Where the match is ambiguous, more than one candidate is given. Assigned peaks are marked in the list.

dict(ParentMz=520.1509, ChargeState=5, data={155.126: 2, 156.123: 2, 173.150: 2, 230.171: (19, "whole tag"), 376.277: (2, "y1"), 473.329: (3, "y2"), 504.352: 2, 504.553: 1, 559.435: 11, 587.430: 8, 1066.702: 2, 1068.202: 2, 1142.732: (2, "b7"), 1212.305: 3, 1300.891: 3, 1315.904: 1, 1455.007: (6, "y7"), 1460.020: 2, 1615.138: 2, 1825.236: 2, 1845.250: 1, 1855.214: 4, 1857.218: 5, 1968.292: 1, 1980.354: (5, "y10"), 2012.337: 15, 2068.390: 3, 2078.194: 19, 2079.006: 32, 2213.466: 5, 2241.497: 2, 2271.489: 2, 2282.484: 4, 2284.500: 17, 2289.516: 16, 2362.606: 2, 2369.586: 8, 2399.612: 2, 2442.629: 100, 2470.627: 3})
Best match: ATK[TMT6plex]SPAK[TMT6plex]PK[TMT6plex]AVK[TMT6plex]PK[TMT6plex] - 80%
Neutral mass: 2595.718 Da

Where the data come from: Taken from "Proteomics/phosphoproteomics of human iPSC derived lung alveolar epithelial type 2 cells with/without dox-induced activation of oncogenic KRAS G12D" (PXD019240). Organism(s): Homo sapiens. enzyme=trypsin. The measurements were made on Q Exactive HF-X. Charge deconvolution was applied to those fragments whose charge was readable.